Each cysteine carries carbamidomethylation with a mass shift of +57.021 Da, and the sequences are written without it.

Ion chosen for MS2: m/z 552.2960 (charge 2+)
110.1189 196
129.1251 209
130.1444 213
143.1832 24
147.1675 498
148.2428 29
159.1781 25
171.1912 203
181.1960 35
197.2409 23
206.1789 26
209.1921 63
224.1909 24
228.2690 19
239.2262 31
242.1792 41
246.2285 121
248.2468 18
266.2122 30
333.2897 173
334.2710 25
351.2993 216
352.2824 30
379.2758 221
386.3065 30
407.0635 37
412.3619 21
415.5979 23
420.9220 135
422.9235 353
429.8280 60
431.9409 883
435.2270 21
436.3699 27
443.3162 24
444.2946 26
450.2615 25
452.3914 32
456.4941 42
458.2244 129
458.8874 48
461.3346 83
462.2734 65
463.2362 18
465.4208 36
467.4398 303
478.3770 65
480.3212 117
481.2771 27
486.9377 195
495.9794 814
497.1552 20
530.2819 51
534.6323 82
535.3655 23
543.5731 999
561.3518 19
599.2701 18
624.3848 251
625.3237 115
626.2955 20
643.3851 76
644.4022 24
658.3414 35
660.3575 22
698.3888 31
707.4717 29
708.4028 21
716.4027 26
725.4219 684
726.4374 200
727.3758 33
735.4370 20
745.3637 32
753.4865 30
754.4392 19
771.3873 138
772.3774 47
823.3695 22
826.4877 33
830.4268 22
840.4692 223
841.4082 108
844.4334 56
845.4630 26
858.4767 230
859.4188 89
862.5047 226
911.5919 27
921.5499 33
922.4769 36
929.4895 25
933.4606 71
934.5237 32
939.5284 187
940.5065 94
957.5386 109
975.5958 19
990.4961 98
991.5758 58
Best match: LGAHTYQSVK
Confidence: 90%
PTMs: none
Formula: C49H78N14O15
Theoretical neutral mass: 1102.5771 Da
Error: +0.3 ppm
Share of listed intensity explained: 3%
Backbone bonds with an ion: 3 of 9
Observed mass: 1102.577 Da
Stretches of unproven order: A3-Q7, S8-K10
Fragment ions: 771.3873 -> b7, 844.4334 -> y7-H2O, 933.4606 -> y8, 990.4961 -> y9

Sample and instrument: Frag. method: HCD. Origin: chemical peptide synthesis.